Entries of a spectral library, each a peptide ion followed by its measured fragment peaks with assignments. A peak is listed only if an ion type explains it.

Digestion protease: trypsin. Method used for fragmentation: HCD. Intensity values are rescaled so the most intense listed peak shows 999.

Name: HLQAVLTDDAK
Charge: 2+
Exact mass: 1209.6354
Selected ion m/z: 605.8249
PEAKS
- 84.045 : 174 imm Q-NH3
- 84.081 : 451 imm K-NH3
- 86.097 : 554 imm L/I
- 101.071 : 144 imm Q
- 110.071 : 709 imm H
- 129.102 : 999 y1-H2O
- 130.086 : 257 y1-NH3
- 143.118 : 235 AV-CO internal
- 147.113 : 417 y1
- 171.112 : 206 AV internal
- 200.103 : 103 QA internal
- 200.140 : 74 y2-H2O
- 201.124 : 74 y2-NH3
- 215.138 : 117 LT internal
- 218.149 : 416 y2
- 223.155 : 629 a2
- 242.150 : 85 LQ internal
- 251.150 : 670 b2
- 299.172 : 98 QAV internal
- 333.174 : 108 y3
- 361.198 : 273 b3-H2O
- 448.204 : 66 y4
- 450.246 : 67 b4
- 549.246 : 96 y5
- 662.335 : 113 y6
- 761.402 : 65 y7
- 832.439 : 161 y8
- 943.481 : 179 y9-NH3
- 960.500 : 197 y9
- 993.499 : 74 b9
- 1073.588 : 101 y10
//
Confidence: 99%

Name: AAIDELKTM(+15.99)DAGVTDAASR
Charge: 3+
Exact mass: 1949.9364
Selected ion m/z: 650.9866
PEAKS
- 143.081 : 247 b2
- 175.119 : 562 y1
- 228.134 : 612 AGV internal
- 258.109 : 126 DAA internal
- 333.187 : 161 y3
- 358.161 : 177 IDE internal
- 404.224 : 650 y4
- 519.250 : 332 y5
- 620.298 : 999 y6
- 669.818 : 192 y13^2+
- 726.366 : 160 y14^2+
- 776.388 : 824 y8
- 962.454 : 284 y10
- 1146.538 : 218 y12-CH4SO
- 1210.536 : 208 y12
//
Confidence: 99%

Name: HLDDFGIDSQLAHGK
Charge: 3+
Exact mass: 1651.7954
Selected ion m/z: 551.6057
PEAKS
- 120.081 : 611 imm F
- 129.102 : 999 y1-H2O
- 130.086 : 247 y1-NH3
- 147.113 : 368 y1
- 204.134 : 144 y2
- 322.187 : 165 LAH internal
- 341.192 : 194 y3
- 412.230 : 128 y4
- 481.200 : 177 b4
- 525.323 : 127 y5
- 685.291 : 529 b6
- 740.406 : 130 y7
- 855.430 : 225 y8
//
Confidence: 99%

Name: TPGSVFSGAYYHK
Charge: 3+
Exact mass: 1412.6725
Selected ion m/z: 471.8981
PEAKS
- 101.071 : 160 GA-CO internal
- 110.071 : 195 imm H
- 120.081 : 999 imm F
- 129.066 : 41 GA internal
- 129.102 : 178 y1-H2O
- 130.086 : 77 y1-NH3
- 136.076 : 363 imm Y
- 145.061 : 58 GS internal
- 147.113 : 151 y1
- 155.081 : 83 PG internal
- 171.113 : 172 a2
- 199.108 : 72 b2
- 207.113 : 53 FS-CO internal
- 224.103 : 71 PGS-H2O internal
- 235.107 : 116 FS internal
- 242.113 : 91 PGS internal
- 266.161 : 154 y2-H2O
- 284.171 : 285 y2
- 301.129 : 123 YH internal
- 305.653 : 37 y4^2+
- 325.151 : 68 b4-H2O
- 341.180 : 156 PGSV internal
- 343.158 : 46 b4
- 424.218 : 152 b5-H2O
- 442.228 : 140 b5
- 447.235 : 185 y3
- 464.194 : 65 YYH internal
- 488.248 : 38 PGSVF internal
- 571.289 : 43 b6-H2O
- 610.297 : 240 y4
- 681.335 : 98 y5
- 738.356 : 214 y6
- 825.387 : 277 y7
- 972.452 : 114 y8
//
Confidence: 99%